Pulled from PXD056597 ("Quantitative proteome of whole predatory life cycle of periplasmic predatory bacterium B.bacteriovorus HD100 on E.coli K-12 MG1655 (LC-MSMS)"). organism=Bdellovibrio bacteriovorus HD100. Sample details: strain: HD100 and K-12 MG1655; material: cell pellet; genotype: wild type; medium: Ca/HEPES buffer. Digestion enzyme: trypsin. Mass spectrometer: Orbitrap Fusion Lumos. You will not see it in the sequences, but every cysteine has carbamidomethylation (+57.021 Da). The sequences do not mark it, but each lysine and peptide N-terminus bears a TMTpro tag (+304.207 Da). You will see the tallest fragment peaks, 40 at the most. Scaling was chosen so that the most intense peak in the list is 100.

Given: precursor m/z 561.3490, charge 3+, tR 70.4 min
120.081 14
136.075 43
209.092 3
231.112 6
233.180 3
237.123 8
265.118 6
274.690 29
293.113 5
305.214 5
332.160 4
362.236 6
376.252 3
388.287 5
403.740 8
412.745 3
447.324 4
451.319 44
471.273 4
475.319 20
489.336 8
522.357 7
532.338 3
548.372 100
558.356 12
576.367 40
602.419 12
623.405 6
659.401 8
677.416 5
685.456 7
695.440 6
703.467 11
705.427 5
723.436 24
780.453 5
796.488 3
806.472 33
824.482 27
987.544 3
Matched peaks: tag ion 305.214, b1 376.252, y1 451.319, b2 489.336, y2 522.357, b3 602.419, y3 623.405, y4-NH3 677.416, b4-H2O 685.456, b4 703.467
Hits:
  ALITIDGATAK	very high
Modified residues: only the fixed ones
Chemical formula: C63[13C]14H134N14[15N]4O22
Theoretical neutral mass: 1681.0271 Da
Cleavages seen: 7 of 10
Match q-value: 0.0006
From protein: Ribonuclease R (vacB, Q6MQN7)
Species: Bdellovibrio bacteriovorus
Precursor neutral mass: 1681.025 Da
Stretches of unproven order: I5-A8